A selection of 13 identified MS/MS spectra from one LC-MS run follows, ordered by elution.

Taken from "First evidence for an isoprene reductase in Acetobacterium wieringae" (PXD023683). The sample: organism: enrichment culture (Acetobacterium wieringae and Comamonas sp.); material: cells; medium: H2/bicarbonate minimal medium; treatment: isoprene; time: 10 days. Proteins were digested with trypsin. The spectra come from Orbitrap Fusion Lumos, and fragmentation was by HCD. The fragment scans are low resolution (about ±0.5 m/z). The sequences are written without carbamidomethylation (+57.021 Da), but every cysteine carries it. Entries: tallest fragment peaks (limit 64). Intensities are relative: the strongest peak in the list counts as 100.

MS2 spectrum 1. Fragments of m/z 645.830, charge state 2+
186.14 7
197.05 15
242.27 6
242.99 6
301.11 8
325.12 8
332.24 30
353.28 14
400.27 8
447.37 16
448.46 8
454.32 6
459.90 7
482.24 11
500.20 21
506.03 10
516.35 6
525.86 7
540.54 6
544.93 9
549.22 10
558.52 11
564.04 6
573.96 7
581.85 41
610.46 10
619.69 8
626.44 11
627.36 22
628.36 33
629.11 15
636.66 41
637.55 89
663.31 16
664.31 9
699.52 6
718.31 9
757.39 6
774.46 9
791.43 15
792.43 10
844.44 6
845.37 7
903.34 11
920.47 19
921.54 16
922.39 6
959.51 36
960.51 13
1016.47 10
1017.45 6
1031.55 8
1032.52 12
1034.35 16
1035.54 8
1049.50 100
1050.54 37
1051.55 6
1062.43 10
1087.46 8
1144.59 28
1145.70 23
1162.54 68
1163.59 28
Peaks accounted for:
- b2, 242.27
- y3, 332.24
- b3-18, 353.28
- y4, 447.37
- b4-18, 482.24
- y9-18(2+), 516.35
- y10(2+), 581.85
- b5, 628.36
- parent-18(2+), 636.66
- y6, 663.31
- y6 iso1, 664.31
- y7, 791.43
- b7, 844.44
- y8, 920.47
- b8, 959.51
- b8 iso1, 960.51
- b9, 1016.47
- b9 iso1, 1017.45
- y9-18, 1031.55
- y9-17, 1032.52
- y9, 1049.50
- y9 iso1, 1050.54
- b10, 1144.59
- b10 iso1, 1145.70
- y10, 1162.54
- y10 iso1, 1163.59
Candidates:
#1 KIEEQSEDGKK, confident
Calculated mass: 1289.6463 Da

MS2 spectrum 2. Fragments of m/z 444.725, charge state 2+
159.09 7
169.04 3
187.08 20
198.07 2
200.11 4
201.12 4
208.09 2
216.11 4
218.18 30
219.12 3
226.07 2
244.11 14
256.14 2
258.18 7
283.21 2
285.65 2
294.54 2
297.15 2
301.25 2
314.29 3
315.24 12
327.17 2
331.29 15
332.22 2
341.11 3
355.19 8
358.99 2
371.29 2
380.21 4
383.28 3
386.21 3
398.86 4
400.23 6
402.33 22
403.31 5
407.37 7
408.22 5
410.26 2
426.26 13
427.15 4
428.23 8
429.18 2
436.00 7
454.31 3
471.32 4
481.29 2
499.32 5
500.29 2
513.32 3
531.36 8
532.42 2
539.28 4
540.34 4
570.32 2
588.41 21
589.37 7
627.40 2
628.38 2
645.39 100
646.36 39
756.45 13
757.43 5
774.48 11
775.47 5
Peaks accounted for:
- a3, 216.11
- y2, 218.18
- b3, 244.11
- y3, 331.29
- y4, 402.33
- y4 iso1, 403.31
- y5-18, 513.32
- y5, 531.36
- y5 iso1, 532.42
- y6, 588.41
- y6 iso1, 589.37
- y7-18, 627.40
- y7, 645.39
- y7 iso1, 646.36
- y8-18, 756.45
- y8, 774.48
- y8 iso1, 775.47
Candidates:
#1 GGEGGEALAK, confident
Calculated mass: 887.4349 Da

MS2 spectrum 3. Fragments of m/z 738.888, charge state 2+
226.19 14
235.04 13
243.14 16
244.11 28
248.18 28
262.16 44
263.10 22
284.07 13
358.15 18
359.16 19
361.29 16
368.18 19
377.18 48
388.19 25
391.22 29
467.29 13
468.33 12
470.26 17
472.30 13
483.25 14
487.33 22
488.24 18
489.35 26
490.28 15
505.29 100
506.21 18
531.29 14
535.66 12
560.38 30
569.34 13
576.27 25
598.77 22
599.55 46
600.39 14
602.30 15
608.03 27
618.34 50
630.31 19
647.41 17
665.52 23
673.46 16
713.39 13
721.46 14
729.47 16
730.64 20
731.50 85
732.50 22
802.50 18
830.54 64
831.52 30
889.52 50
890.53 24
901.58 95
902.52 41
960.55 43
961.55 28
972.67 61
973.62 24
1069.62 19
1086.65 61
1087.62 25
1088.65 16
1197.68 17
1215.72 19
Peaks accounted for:
- y2, 262.16
- b2, 263.10
- y3-18, 359.16
- y3, 377.18
- b3, 391.22
- y4 or b4, 505.29
- b5, 576.27
- y11(2+), 608.03
- y5, 618.34
- b6-17, 630.31
- b6, 647.41
- y12(2+), 665.52
- y6, 731.50
- y6 iso1, 732.50
- y7, 830.54
- y7 iso1, 831.52
- y8, 901.58
- y8 iso1, 902.52
- y9, 972.67
- y9 iso1, 973.62
- y10-17, 1069.62
- y10, 1086.65
- y10 iso1, 1087.62
- b11-18 or y11-17, 1197.68
- b11, 1215.72
Candidates:
#1 FDQNAAVLIKDDK, confident
Calculated mass: 1475.7620 Da

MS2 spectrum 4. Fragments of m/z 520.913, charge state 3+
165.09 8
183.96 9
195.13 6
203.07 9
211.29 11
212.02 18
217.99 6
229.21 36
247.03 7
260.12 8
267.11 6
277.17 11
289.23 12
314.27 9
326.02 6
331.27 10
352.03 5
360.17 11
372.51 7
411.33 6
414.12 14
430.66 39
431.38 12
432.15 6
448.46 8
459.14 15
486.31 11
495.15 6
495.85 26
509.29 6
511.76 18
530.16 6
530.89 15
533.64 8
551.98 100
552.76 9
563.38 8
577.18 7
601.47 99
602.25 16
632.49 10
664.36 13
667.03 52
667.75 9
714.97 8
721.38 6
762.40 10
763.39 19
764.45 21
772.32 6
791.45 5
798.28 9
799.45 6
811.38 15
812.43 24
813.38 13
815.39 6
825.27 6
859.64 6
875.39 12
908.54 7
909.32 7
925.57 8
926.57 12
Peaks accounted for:
- b2-17, 212.02
- b2, 229.21
- y4(2+), 289.23
- y2-17, 314.27
- y2, 331.27
- b3, 360.17
- y7(2+), 430.66
- b4, 459.14
- y9(2+), 551.98
- y4, 577.18
- y10(2+), 601.47
- y11(2+), 667.03
- y12-18(2+), 714.97
Candidates:
#1 NNMVIEAPDMDRR, confident
Calculated mass: 1559.7184 Da

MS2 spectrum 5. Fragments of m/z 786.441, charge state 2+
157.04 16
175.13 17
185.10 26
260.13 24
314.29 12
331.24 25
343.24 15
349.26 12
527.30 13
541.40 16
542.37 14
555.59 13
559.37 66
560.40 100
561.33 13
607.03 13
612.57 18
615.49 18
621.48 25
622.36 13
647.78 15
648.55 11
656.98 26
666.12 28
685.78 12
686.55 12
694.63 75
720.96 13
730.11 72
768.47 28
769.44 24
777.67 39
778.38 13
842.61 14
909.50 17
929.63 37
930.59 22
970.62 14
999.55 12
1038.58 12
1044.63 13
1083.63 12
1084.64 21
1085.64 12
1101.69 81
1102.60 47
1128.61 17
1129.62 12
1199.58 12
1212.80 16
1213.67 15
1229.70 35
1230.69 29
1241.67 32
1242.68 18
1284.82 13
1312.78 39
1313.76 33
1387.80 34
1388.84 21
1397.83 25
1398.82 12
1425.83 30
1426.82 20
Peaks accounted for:
- b2, 185.10
- y2, 260.13
- y3-17, 314.29
- y3, 331.24
- b4, 343.24
- y11(2+), 615.49
- b12(2+), 621.48
- b13(2+) or y12-18(2+), 656.98
- y12(2+), 666.12
- y13(2+), 694.63
- y14(2+), 730.11
- parent-18(2+), 777.67
- y7, 842.61
- y8, 929.63
- y8 iso1, 930.59
- b10, 999.55
- y9, 1044.63
- y10-18, 1083.63
- y10-17 or a11, 1084.64
- y10, 1101.69
- y10 iso1, 1102.60
- y11, 1229.70
- y11 iso1, 1230.69
- b12, 1241.67
- b12 iso1, 1242.68
- b13, 1312.78
- b13 iso1, 1313.76
- y13, 1387.80
- y13 iso1, 1388.84
- a14, 1397.83
- b14, 1425.83
- b14 iso1, 1426.82
Candidates:
#1 LAGTQGDSLRIEAIK, confident
Calculated mass: 1570.8679 Da

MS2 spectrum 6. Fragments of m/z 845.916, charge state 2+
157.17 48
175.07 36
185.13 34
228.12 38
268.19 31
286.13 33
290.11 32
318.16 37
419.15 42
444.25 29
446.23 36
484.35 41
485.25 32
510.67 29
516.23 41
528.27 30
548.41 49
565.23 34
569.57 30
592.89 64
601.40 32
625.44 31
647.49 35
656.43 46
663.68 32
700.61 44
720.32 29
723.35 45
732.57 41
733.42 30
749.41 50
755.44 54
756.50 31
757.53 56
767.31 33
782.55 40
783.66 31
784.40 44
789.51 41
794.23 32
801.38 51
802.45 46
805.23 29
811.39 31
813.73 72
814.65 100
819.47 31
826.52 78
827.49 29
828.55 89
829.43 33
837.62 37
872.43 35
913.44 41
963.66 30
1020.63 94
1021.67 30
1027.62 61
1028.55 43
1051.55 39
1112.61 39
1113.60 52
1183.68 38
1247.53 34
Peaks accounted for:
- y1-18, 157.17
- y1, 175.07
- b2, 228.12
- b4, 444.25
- y4, 548.41
- y6, 720.32
- y13(2+), 732.57
- y14(2+), 789.51
- b7, 801.38
- y7, 819.47
- b8, 872.43
- y9, 1027.62
- y11, 1247.53
Candidates:
#1 INSEYGHAVGDILM[+15.9949]R, confident
Calculated mass: 1689.8145 Da

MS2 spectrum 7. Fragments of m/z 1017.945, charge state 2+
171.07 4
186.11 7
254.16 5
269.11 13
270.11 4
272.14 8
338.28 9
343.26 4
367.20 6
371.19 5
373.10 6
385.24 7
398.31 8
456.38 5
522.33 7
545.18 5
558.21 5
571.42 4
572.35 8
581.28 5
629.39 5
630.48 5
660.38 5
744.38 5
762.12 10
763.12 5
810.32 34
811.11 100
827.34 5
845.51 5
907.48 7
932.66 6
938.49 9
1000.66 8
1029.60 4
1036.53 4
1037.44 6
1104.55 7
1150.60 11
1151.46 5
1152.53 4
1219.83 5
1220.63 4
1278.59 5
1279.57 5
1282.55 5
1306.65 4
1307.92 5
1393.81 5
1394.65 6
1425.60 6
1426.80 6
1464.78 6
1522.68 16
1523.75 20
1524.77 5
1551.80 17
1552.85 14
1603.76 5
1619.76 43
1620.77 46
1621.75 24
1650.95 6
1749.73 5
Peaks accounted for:
- b2, 186.11
- b3-18, 269.11
- y2, 338.28
- b4-18, 398.31
- y4, 581.28
- y5, 744.38
- y11(2+), 762.12
- y12(2+), 810.32
- y6, 907.48
- y7, 1036.53
- y8, 1150.60
- y8 iso1, 1151.46
- y9, 1278.59
- y9 iso1, 1279.57
- y10, 1425.60
- y11, 1522.68
- b13-17, 1551.80
- b13-17 iso1, 1552.85
- y12, 1619.76
- y12 iso1, 1620.77
Candidates:
#1 NATEPPFQNEYYNEYR, confident
Calculated mass: 2033.8755 Da

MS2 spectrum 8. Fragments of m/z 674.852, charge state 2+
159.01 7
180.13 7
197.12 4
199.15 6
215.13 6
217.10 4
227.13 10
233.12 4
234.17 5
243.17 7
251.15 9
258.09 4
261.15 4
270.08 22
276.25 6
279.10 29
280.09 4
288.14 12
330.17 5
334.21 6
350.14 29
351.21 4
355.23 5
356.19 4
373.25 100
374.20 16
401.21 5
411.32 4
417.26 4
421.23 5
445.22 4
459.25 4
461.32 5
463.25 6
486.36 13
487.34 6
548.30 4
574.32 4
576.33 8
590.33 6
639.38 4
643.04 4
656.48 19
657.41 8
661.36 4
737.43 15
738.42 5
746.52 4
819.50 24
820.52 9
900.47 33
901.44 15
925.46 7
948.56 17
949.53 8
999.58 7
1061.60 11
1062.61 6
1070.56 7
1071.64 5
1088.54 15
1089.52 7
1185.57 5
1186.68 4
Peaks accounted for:
- b2, 159.01
- y2-18, 258.09
- b3-18, 270.08
- y2, 276.25
- b3, 288.14
- y3-18, 355.23
- y3, 373.25
- y3 iso1, 374.20
- b4, 401.21
- y4, 486.36
- y4 iso1, 487.34
- y6, 656.48
- y6 iso1, 657.41
- y7, 819.50
- y7 iso1, 820.52
- y8, 948.56
- y8 iso1, 949.53
- y9, 1061.60
- y9 iso1, 1062.61
Candidates:
#1 ASELEYGLIPEK, confident
Calculated mass: 1347.6922 Da

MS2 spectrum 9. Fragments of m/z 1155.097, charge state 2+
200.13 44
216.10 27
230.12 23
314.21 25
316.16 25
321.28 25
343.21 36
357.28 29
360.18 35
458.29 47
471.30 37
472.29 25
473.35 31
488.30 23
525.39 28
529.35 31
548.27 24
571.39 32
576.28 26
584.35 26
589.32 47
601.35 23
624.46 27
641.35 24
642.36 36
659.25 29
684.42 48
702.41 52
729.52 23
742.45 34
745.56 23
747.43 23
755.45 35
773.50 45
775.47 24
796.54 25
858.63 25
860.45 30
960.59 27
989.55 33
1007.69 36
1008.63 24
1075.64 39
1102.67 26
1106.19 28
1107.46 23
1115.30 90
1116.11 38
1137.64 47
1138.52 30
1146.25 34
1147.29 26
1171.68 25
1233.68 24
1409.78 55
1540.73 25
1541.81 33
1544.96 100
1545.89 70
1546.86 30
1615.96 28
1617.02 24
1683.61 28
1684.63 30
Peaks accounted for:
- b2, 200.13
- b3-17, 314.21
- y3-17, 357.28
- y4, 473.35
- b5-17, 576.28
- b7-18, 747.43
- y7-17, 796.54
- parent-18(2+), 1146.25
- y10, 1171.68
- y13, 1544.96
- y13 iso1, 1545.89
- y14, 1615.96
- y14 iso1, 1617.02
Candidates:
#1 QAMDFTAPYLENDQVIVVKK, fairly confident
Calculated mass: 2308.1773 Da

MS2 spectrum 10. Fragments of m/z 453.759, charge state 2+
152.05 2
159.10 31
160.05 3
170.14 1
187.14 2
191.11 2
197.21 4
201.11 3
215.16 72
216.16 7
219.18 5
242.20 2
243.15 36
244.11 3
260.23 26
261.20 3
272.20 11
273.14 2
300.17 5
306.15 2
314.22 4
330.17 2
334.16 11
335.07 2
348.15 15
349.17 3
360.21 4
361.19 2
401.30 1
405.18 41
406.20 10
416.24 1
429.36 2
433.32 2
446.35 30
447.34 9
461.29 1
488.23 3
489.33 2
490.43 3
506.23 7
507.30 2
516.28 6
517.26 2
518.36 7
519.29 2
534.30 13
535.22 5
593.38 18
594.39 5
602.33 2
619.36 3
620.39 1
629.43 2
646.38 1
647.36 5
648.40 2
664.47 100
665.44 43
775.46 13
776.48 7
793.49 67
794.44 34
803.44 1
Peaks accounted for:
- imm(W), 159.10
- a2, 215.16
- y2-18, 242.20
- b2, 243.15
- y2, 260.23
- b3, 314.22
- y3, 446.35
- y3 iso1, 447.34
- b4, 461.29
- y4, 593.38
- y4 iso1, 594.39
- a5, 619.36
- y5, 664.47
- y5 iso1, 665.44
- y6-18, 775.46
- y6, 793.49
- y6 iso1, 794.44
Candidates:
#1 LEAFWIK, confident
Calculated mass: 905.5011 Da

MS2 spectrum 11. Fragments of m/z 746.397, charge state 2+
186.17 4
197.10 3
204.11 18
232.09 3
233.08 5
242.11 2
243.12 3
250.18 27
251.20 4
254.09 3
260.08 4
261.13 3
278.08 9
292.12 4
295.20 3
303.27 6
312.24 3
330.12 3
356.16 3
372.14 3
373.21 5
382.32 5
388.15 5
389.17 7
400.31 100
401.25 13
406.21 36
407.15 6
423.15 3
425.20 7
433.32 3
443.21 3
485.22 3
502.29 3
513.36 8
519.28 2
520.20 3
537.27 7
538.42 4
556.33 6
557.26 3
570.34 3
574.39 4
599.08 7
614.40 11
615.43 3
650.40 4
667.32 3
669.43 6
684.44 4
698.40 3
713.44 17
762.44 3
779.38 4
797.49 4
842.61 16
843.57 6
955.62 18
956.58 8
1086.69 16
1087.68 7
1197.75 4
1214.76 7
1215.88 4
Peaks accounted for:
- y2-18, 186.17
- y2, 204.11
- a2, 250.18
- b2-18, 260.08
- b2, 278.08
- y3, 303.27
- y4-18, 382.32
- b3-18, 388.15
- b3-17, 389.17
- y4, 400.31
- y4 iso1, 401.25
- b3, 406.21
- b3 iso1, 407.15
- y5, 513.36
- b4-18, 519.28
- b4-17, 520.20
- b4, 537.27
- y6, 614.40
- y6 iso1, 615.43
- b5, 650.40
- y7, 713.44
- b6-17, 762.44
- b6, 779.38
- y8, 842.61
- y8 iso1, 843.57
- y9, 955.62
- y9 iso1, 956.58
- y10, 1086.69
- y10 iso1, 1087.68
- y11-17, 1197.75
- y11, 1214.76
- y11 iso1, 1215.88
Candidates:
#1 NYQMLEVTIPVGK, confident
Calculated mass: 1490.7803 Da

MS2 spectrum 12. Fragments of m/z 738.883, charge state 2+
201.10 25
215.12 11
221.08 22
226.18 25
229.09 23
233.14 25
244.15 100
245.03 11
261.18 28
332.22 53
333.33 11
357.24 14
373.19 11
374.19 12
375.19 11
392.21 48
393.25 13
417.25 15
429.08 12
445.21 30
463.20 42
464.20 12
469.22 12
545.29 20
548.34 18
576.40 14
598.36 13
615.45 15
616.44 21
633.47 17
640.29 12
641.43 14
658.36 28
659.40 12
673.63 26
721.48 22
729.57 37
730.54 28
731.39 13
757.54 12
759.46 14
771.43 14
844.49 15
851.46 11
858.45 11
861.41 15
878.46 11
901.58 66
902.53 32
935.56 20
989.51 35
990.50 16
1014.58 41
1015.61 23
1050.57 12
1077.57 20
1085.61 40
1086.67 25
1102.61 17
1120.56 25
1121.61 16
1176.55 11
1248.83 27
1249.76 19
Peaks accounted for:
- a2, 201.10
- y2-18, 226.18
- b2, 229.09
- y2, 244.15
- y3, 357.24
- b3-18, 374.19
- b3, 392.21
- b3 iso1, 393.25
- b4-18, 445.21
- b4, 463.20
- b4 iso1, 464.20
- a5, 548.34
- b5, 576.40
- y5-18, 598.36
- y5, 616.44
- b6, 633.47
- y12(2+), 673.63
- parent-18(2+), 729.57
- y6, 731.39
- y7, 844.49
- b8, 861.41
- y8, 901.58
- y8 iso1, 902.53
- b9, 989.51
- b9 iso1, 990.50
- y9, 1014.58
- y9 iso1, 1015.61
- y10, 1085.61
- y10 iso1, 1086.67
- b10-18, 1102.61
- b10, 1120.56
- b10 iso1, 1121.61
- y11, 1248.83
- y11 iso1, 1249.76
Candidates:
#1 MPYALGLDQMIPK, confident
Calculated mass: 1475.7516 Da

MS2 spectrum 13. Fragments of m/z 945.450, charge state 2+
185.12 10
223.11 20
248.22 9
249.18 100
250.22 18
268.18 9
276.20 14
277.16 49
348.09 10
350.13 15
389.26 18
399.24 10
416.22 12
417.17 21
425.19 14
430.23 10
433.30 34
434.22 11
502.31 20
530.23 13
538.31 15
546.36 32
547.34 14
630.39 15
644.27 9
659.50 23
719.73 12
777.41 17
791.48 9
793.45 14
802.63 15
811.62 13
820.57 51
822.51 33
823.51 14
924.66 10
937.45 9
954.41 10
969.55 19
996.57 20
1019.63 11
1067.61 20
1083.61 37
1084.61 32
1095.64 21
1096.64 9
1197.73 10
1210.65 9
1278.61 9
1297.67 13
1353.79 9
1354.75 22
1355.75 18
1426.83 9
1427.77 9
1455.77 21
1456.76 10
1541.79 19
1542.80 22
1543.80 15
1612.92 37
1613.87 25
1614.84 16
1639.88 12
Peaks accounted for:
- a2, 223.11
- y2, 276.20
- b3, 348.09
- y3, 389.26
- b4-18, 417.17
- y4, 502.31
- y5, 630.39
- y6, 777.41
- y15-18(2+), 811.62
- y15(2+), 820.57
- y7, 924.66
- y9, 1095.64
- y9 iso1, 1096.64
- y10, 1210.65
- y11, 1297.67
- y12, 1354.75
- y12 iso1, 1355.75
- y13, 1455.77
- y13 iso1, 1456.76
- y14, 1542.80
- y14 iso1, 1543.80
- y15, 1639.88
Candidates:
#1 SYPSTGSDGNFFQILEK, confident
Calculated mass: 1888.8843 Da